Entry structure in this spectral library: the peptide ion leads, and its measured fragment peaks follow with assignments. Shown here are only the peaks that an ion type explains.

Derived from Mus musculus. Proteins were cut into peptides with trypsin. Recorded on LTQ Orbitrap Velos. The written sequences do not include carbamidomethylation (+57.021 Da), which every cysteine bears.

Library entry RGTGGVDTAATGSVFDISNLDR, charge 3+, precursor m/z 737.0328
175.119	97	y1
273.117	13	y2-NH3
363.681	25	b8-H2O++
372.685	13	b8++
399.199	35	b9-H2O++
408.207	13	b9++
429.220	20	b5
494.248	14	b11++
517.275	21	y4
528.290	33	b6
604.304	62	y5
643.316	79	b7
700.354	17	y6-NH3
717.388	89	y6
726.351	38	b8-H2O
744.365	45	b8
815.400	62	b9
832.417	58	y7
858.439	32	a10
886.435	55	b10
979.486	100	y8
1078.564	15	y9
1113.533	45	b13-H2O
1114.518	25	b13-NH3
1131.544	15	b13
1165.593	15	y10
1222.606	22	y11
Probability: 0.99

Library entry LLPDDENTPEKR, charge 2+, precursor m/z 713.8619
102.054	5	immonium E
112.087	14	immonium R-NH3
157.107	9	y1-H2O
158.091	55	y1-NH3
175.119	100	y1
185.090	29	PD-CO internal
199.180	69	a2
213.086	35	PD internal
303.212	58	y2
328.112	48	PDD internal
355.197	9	PEK internal
457.159	18	PDDE internal
494.739	14	y8++
512.286	8	y4-NH3
529.310	65	y4
552.257	10	y9++
571.203	7	PDDEN internal
592.268	12	y10-NH3++
600.773	44	y10++
630.353	23	y5
727.382	9	y6-NH3
744.410	38	y6
855.432	7	y7-H2O
873.439	29	y7
971.424	12	y8-NH3
988.471	45	y8
1086.472	9	y9-NH3
1103.507	37	y9
1200.548	49	y10
Probability: 0.99

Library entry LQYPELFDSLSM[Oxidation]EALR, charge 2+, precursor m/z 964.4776
136.077	16	immonium Y
175.119	24	y1
214.156	5	a2
225.126	33	b2-NH3
242.150	100	b2
359.235	16	y3
390.164	16	YPE internal
405.213	9	b3
487.252	6	PELF internal
488.278	8	y4
602.281	9	PELFD internal
658.352	17	y6-CH4SO
722.354	10	y6
835.421	5	y7
858.465	50	y8-CH4SO
922.469	15	y8
973.493	34	y9-CH4SO
1037.493	14	y9
1120.566	41	y10-CH4SO
1184.568	14	y10
1297.632	8	y11
1362.692	11	y12-CH4SO
1523.722	10	y13
Probability: 0.99